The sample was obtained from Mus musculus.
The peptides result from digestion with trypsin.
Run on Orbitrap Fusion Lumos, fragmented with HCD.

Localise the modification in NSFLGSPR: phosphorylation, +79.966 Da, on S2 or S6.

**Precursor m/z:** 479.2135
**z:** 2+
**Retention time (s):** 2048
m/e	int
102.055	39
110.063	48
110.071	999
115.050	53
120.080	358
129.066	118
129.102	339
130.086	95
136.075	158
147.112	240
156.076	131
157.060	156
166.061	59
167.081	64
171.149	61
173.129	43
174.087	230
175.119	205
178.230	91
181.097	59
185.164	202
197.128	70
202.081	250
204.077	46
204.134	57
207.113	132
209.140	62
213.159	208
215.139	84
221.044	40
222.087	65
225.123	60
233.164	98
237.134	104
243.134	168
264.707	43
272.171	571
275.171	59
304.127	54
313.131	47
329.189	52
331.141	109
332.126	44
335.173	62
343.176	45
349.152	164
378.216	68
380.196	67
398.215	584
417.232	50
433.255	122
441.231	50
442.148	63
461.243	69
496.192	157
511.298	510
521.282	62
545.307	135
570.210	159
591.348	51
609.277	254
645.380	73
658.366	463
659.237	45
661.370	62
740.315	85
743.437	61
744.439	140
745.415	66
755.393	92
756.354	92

The observation of b2 at 202.081, b3 at 349.152 and y5 at 609.277 is consistent with S6 and inconsistent with S2. S6 is the site: NSFLGS(ph)PR.

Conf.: very high
Peak labels: 120.08 imm. F; 174.09 a2; 175.12 y1; 202.08 b2; 272.17 y2; 331.14 b3-H2O; 332.13 b3-NH3; 349.15 b3; 398.22 y4-H3PO4; 496.19 y4; 511.30 y5-H3PO4; 609.28 y5; 658.37 y6-H3PO4; 756.35 y6